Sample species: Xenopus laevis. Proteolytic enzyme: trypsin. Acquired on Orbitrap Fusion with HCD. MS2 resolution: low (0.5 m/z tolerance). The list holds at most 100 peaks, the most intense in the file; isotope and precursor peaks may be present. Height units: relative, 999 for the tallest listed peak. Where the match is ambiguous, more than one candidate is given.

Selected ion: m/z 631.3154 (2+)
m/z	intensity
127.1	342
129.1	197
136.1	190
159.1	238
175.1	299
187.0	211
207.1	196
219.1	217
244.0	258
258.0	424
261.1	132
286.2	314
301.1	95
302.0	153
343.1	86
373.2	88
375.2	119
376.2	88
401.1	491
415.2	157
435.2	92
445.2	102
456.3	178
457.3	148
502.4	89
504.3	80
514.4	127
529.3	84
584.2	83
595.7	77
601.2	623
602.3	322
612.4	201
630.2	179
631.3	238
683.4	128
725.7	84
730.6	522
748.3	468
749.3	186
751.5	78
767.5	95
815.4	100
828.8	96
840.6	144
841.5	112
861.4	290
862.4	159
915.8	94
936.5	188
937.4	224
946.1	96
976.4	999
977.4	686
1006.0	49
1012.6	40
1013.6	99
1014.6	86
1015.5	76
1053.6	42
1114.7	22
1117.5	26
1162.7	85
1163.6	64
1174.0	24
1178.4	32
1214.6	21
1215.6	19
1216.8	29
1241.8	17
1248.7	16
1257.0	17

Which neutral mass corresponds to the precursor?
1260.616 Da, from (m/z − 1.00728) × 2.

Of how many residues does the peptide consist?
It contains 10 residues.

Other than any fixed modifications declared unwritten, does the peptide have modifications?
No.

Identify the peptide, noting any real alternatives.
{"VWDLFPEAER": 0.99}

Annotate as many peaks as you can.
159.1 → immonium W
175.1 → y1
258.0 → a2
286.2 → b2
301.1 → y5++
373.2 → a3
375.2 → y3
401.1 → b3
504.3 → y4
584.2 → y5-NH3
601.2 → y5
602.3 → y5 isotope
748.3 → y6
749.3 → y6 isotope
861.4 → y7
862.4 → y7 isotope
976.4 → y8
977.4 → y8 isotope

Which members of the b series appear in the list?
b2 and b3.

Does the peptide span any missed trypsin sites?
No site was missed.

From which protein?
Eukaryotic translation initiation factor 3 subunit C (eif3c, Q4QR58), residues 767 to 776 (shared; other genes: 2).